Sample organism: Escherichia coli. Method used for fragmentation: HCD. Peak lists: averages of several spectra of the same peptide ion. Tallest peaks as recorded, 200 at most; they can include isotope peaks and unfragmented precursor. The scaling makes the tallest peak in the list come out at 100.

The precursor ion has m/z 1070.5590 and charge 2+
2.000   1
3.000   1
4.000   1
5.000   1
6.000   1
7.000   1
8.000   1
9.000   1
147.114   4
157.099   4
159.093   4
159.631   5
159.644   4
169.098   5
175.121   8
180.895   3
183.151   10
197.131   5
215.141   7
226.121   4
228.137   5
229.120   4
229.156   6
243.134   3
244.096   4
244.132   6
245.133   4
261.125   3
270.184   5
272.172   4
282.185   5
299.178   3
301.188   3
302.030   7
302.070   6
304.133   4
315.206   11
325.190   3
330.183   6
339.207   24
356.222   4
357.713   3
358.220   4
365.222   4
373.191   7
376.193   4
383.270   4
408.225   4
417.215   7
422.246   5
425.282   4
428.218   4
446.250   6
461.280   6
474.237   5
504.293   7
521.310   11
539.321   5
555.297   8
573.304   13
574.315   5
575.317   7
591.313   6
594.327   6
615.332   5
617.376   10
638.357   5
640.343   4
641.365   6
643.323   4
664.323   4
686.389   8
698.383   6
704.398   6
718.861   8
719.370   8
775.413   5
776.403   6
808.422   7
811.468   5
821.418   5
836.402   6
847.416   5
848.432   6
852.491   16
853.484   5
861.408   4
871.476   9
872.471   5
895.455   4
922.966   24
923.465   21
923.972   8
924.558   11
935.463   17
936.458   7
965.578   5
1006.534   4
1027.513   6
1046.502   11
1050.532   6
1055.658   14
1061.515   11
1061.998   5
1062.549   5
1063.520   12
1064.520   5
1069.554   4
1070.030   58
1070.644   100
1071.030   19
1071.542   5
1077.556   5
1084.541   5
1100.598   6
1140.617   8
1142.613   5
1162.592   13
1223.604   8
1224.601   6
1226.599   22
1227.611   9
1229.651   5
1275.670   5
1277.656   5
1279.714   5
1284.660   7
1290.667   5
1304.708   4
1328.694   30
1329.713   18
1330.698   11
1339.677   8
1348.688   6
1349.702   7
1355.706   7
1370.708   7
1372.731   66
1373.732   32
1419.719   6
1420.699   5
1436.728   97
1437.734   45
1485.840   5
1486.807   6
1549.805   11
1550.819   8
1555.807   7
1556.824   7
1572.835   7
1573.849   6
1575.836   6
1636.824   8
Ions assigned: y1 at 147.114 | b2 at 157.099 | y2-17 at 229.156 | b3 at 270.184 | b4-18 at 339.207 | y4 at 461.280 | b5 at 504.293 | b6-18 at 573.304 | b6-18 13C at 574.315 | b6 at 591.313 | b7-18 at 686.389 | b7 at 704.398 | y13(2+) at 718.861 | y13(2+) 13C at 719.370 | y14(2+) at 775.413 | y7 at 821.418 | y8-17 at 861.408 | y9 at 935.463 | y9 13C at 936.458 | y10-17 at 1046.502 | y10 at 1063.520 | y10 13C at 1064.520 | y11 at 1226.599 | y11 13C at 1227.611 | y12 at 1339.677 | y13-17 at 1419.719 | y13 at 1436.728 | y13 13C at 1437.734 | b15 at 1549.805 | b15 13C at 1550.819 | y15 at 1636.824
Potential peptides:
  VGLSFSLPIYQGGMVN[Oxidation]SQVK: 0.99
PTMs: oxidation on N16
Chemical formula: C96H154N24O29S
Backbone bonds with an ion: 13 of 19
From protein: Outer membrane protein TolC (tolC, P02930)
Protein positions: 306-325
Protein's organism: Escherichia coli
Residues whose order the peaks leave open: V1-G2, S4-F5, M14-V15, S17-V19